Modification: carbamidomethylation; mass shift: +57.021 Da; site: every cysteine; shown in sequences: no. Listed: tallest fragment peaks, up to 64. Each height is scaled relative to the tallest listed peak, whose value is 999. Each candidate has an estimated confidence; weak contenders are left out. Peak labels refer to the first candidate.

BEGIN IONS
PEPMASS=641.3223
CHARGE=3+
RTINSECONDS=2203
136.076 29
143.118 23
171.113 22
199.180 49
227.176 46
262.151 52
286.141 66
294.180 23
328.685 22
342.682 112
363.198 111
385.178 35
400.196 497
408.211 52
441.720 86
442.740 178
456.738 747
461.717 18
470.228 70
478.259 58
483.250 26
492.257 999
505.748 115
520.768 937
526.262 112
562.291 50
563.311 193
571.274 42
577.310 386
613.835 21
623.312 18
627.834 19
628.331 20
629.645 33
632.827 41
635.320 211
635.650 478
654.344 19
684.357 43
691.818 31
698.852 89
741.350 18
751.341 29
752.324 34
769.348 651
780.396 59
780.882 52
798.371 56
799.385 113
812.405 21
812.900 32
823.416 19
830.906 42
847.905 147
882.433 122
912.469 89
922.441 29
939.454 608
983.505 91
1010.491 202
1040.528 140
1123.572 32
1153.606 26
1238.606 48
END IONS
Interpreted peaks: y2 +SR 262.151, y3 +T 363.198, y4 +Y 526.262, y6 +EN 769.348, y6++ 385.178, y7 +I 882.433, y7++ 441.720, y8 +G 939.454, y8++ 470.228, y9 +A 1010.491, y9++ 505.748, y10 +L 1123.572, y10++ 562.291, y11 +D 1238.606, b3 +RNH 408.211, b4 +Y 571.274, b4++ 286.141, b5 +L 684.357, b5++ 342.682, b6 +D 799.385, b6++ 400.196, b7 +L 912.469, b7++ 456.738, b8 +A 983.505, b8++ 492.257, b9 +G 1040.528, b9++ 520.768, b10 +I 1153.606, b10++ 577.310, b12++ +EN 698.852, b14++ +YT 830.906, y6-H2O 751.341, y6-NH3 752.324, y8-NH3++ 461.717, b8-H2O++ 483.250, b11-H2O++ 632.827, prec-H2O+++ 635.320, prec-NH3+++ 635.650, GI-CO internal 143.118, GI internal 171.113, imm. Y 136.076
First choice: RNHYLDLAGIENYTSR 99%
Elemental formula: C83H128N26O27; Precursor mass error: +0.4 ppm; Share of listed intensity explained: 87%; Bond coverage: 11 of 15; Precursor neutral mass: 1920.945 Da

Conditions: Pools of synthetic human tryptic peptides analysed by 1 h LC-MS/MS on an Orbitrap Fusion ETD with multiple fragmentation schemes (three HCD scans, or two ion trap plus two HCD scans). Sample conditions: run type: standard. MS/MS fragmentation: HCD. The sample consists of synthetic peptides.